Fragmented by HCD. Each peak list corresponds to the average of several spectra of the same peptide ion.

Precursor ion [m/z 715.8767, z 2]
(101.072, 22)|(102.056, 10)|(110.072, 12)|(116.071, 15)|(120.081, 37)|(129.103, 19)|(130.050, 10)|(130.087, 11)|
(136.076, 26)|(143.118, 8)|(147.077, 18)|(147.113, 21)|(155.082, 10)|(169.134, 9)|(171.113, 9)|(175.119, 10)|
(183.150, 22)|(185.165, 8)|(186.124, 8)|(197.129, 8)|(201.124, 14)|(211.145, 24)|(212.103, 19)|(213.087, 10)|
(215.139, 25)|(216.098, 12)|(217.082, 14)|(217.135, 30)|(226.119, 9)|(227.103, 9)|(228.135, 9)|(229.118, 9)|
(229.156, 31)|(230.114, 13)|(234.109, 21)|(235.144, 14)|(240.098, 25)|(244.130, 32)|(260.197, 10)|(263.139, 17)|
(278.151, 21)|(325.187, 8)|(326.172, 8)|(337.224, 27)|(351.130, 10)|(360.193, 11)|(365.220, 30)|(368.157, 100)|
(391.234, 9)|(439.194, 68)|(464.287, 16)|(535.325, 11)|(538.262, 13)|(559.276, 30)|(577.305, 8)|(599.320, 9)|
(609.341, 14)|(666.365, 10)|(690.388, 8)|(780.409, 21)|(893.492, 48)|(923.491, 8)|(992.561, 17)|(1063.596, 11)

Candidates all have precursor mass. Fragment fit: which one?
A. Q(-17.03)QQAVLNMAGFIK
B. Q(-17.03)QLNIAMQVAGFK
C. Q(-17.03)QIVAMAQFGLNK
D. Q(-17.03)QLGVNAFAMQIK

Q(-17.03)QQAVLNMAGFIK, choice A. b and y ions matched in the spectrum: 13 for A, 4 for B, 2 for C and 3 for D.

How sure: 0.99
What each peak is: imm Q = 101.072; imm F = 120.081; y1-H2O = 129.103; y1-NH3 = 130.087; y1 = 147.113; a2 = 212.103; b2 = 240.098; y2 = 260.197; b3-NH3 = 351.130; b3 = 368.157; b4 = 439.194; y4 = 464.287; y5 = 535.325; b5 = 538.262; y6 = 666.365; y7 = 780.409; y8 = 893.492; y9 = 992.561; y10 = 1063.596